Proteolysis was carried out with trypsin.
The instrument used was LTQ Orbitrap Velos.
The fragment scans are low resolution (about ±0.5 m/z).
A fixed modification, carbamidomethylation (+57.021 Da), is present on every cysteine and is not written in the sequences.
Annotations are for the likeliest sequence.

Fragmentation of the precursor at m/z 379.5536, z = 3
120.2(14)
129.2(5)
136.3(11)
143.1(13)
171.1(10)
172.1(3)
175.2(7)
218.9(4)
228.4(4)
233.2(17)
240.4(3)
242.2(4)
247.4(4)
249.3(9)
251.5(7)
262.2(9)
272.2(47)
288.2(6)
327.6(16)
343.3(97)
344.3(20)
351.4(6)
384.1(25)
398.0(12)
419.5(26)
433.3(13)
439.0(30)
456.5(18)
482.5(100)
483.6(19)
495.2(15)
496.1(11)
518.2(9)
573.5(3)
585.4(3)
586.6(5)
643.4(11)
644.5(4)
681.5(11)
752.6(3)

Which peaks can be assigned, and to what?
175.2 is y1 +R | 272.2 is y2 +P | 343.3 is y3 +A | 456.5 is y4 +L | 439.0 is y7++ +KEY | 681.5 is b5 | 398.0 is b6++ +L | 433.3 is b7++ +A | 233.2 is a2 | 120.2 is immonium F | 136.3 is immonium Y

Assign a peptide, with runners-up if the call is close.
FLKEYLAPR
Match probability: 99%
Other possibilities: none found

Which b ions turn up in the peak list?
b5, b6 and b7.